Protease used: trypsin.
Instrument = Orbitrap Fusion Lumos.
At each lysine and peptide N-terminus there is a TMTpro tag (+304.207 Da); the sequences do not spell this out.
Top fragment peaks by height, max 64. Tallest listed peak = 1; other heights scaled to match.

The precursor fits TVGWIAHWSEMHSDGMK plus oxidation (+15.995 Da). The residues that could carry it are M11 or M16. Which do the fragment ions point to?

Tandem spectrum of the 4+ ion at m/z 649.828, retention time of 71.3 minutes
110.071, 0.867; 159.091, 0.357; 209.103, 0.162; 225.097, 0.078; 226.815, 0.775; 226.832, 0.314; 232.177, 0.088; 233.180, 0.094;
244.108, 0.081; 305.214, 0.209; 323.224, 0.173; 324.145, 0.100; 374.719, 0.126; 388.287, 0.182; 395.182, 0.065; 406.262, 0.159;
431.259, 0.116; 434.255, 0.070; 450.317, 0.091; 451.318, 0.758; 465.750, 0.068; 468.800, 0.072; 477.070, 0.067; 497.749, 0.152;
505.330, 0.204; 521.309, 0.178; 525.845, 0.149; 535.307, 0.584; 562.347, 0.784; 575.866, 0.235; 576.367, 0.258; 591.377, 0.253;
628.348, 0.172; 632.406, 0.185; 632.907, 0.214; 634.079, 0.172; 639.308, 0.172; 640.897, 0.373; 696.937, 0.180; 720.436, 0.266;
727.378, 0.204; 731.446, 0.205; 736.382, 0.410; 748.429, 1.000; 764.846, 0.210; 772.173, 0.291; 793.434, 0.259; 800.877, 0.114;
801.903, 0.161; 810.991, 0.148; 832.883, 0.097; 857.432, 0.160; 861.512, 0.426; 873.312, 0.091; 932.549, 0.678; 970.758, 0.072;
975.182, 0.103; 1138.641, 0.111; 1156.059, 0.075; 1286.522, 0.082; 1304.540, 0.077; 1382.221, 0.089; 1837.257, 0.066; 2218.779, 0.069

The site of modification is M16; the peptide is TVGWIAHWSEMHSDGM(ox)K. The fragment evidence, y6(2+) at 497.749, b11(2+) at 801.903 and y5 at 857.432, agrees with M16 but not with M11.

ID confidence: very high, 99%
Assigned peaks: 451.318 y1, 857.432 y5, 497.749 y6(2+), 406.262 b1, 505.330 b2, 562.347 b3, 748.429 b4, 861.512 b5, 932.549 b6, 535.307 b7(2+), 628.348 b8(2+), 736.382 b10(2+), 801.903 b11(2+), 591.377 y3-64, 793.434 y5-64, 465.750 y6-64(2+), 727.378 b10-18(2+), 720.436 a4, 209.103 int. AH, 225.097 int. HS, 244.108 int. GW, 324.145 int. HW, 395.182 int. AHW, 110.071 imm H, 159.091 imm W, 305.214 intact tag